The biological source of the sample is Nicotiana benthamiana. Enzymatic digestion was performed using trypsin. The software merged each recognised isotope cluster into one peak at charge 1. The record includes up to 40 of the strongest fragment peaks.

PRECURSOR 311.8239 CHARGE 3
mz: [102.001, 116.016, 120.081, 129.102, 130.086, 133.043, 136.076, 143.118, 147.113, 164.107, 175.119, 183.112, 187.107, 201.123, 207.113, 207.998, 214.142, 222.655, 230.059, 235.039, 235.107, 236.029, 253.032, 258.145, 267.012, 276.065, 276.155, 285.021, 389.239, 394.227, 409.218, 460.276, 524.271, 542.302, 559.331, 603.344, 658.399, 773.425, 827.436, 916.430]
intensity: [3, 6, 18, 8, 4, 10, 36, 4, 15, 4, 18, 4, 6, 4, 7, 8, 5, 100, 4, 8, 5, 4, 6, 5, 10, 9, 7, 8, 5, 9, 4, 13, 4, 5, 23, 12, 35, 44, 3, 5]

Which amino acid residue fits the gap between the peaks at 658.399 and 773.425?
The step is 115.026; aspartate (D) has residue mass 115.027 and matches it.

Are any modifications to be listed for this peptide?
Yes, carbamidomethylation on C1.

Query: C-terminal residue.
The residue is arginine (R).

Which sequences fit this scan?
C[Carbamidomethyl]DVDIRR [secure, 99%]

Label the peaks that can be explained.
y1 = 175.119, y3^2 = 222.655, y4 = 559.331, y5 = 658.399, y6 = 773.425, b2 = 276.065, y3-NH3^2 = 214.142, y4-NH3 = 542.302, a1 = 133.043